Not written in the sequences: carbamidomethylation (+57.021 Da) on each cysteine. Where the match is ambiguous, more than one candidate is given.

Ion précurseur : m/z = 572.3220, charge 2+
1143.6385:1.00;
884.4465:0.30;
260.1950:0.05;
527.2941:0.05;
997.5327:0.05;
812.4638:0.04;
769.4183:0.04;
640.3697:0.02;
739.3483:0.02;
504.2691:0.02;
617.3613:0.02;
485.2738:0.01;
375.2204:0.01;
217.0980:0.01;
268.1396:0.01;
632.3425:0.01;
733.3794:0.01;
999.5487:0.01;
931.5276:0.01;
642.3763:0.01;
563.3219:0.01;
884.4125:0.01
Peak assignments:
- y2 +LK, 260.1950
- y3 +D, 375.2204
- y4 +E, 504.2691
- y5 +I, 617.3613
- b5, 527.2941
- b6 +I, 640.3697
- b7 +E, 769.4183
- b8 +D, 884.4465
- b9 +L, 997.5327
- b3-NH3, 268.1396
- parent-H2O^2, 563.3219
- parent, 1143.6385
Shortlist:
1. AGRLEIEDLK - firm
Chemical formula: C49H86N14O17 | Precursor mass error: -0.1 ppm | Bond coverage: 5 of 9 | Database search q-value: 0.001 | Protein: DNA-directed RNA polymerase subunit beta' (rpoC, A5FIJ4) | Taxon: Flavobacterium johnsoniae | Precursor neutral mass: 1142.629 Da | Stretches of unproven order: A1-E5

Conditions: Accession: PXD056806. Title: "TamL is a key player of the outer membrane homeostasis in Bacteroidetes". The sample analysed here came from Flavobacterium johnsoniae. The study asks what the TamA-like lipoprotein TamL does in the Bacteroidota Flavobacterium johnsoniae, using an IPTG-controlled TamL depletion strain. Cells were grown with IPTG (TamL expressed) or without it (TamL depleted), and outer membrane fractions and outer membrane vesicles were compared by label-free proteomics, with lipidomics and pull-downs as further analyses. The sample: medium: CYE medium. Cleavage enzyme: trypsin. Instrument: timsTOF Pro.